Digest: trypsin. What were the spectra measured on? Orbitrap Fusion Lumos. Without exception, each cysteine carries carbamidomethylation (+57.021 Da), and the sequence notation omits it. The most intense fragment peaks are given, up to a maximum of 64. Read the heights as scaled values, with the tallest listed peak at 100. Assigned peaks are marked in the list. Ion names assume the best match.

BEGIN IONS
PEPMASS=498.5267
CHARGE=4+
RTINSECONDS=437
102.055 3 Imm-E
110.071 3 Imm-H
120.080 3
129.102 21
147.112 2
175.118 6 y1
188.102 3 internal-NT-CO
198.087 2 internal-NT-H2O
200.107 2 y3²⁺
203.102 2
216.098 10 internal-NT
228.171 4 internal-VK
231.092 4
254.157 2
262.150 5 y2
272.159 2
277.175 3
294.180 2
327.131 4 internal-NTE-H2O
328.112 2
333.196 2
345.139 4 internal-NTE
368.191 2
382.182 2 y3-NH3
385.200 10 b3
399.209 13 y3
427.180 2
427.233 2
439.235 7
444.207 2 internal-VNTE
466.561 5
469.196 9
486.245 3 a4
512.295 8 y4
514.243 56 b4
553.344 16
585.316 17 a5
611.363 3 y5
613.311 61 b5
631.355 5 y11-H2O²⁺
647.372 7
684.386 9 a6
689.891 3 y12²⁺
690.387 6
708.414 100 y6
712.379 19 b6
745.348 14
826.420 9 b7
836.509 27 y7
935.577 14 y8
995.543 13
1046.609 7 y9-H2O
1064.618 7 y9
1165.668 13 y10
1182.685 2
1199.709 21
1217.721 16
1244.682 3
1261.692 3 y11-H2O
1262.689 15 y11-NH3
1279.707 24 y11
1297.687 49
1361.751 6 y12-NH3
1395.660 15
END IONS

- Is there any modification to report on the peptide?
  None.

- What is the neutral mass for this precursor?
  1990.078 Da = 4 × (m/z − 1.00728).

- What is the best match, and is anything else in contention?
    RPMEVVNTEVKPVIHSR	almost certain

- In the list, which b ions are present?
  b3, b4, b5, b6 and b7.

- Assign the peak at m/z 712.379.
  Assignment for m/z 712.379: b6, i.e. the first 6 residues (RPMEVV), charge 1+.

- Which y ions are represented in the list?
  y1, y2, y3, y4, y5, y6, y7, y8, y9, y10, y11 and y12.

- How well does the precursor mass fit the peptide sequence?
  Calc. m/z 498.5268, error -0.3 ppm.